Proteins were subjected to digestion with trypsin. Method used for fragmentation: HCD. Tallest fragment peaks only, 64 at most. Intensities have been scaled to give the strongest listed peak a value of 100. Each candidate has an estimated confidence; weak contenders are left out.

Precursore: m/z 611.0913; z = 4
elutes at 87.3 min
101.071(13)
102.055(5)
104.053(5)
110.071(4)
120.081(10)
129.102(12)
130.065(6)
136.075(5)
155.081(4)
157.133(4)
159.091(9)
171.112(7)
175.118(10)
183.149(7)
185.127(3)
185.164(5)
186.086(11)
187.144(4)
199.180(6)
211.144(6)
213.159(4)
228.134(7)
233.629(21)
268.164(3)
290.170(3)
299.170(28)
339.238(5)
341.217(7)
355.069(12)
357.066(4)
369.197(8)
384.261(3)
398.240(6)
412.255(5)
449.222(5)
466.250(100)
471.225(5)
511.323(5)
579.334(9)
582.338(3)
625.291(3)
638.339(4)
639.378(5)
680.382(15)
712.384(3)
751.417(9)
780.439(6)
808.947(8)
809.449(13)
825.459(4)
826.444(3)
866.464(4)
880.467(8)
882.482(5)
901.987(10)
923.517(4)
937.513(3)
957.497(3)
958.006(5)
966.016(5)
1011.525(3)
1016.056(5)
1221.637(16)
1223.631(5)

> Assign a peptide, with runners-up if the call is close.
IGQLVQWGPLKPLMEATLPGHR
Confidence: very high

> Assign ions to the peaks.
y4 (466.250); b3 (299.170); y4++ (233.629); y11 (1221.637); y6 (680.382); y15++ M+1 (809.449); immonium Q (101.071); GQ internal (186.086); y16++ (901.987); y1 (175.118); y7 (751.417); y5 (579.334); immonium W (159.091); y15++ (808.947); y8 (880.467); y3 (369.197); b2 (171.112); QLV internal (341.217); PL-CO internal (183.149); VQ internal (228.134); PL internal (211.144); GQLV internal (398.240); y14++ (780.439); b5 (511.323); immonium E (102.055); b4 (412.255); y17++ (966.016); LV-CO internal (185.164); immonium M (104.053); b8 (882.482); y4-NH3 (449.222); b6 (639.378); y17-NH3++ M+1 (958.006); PLME internal (471.225); PLK internal (339.238); b7 (825.459); immonium H (110.071); LV internal (213.159); GP internal (155.081); y5++ (290.170); y17-NH3++ (957.497); GPL internal (268.164); a4 (384.261)

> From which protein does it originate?
Sialidase-3 (NEU3, Q9UQ49), residues 64 to 85.

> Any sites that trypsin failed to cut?
There are none.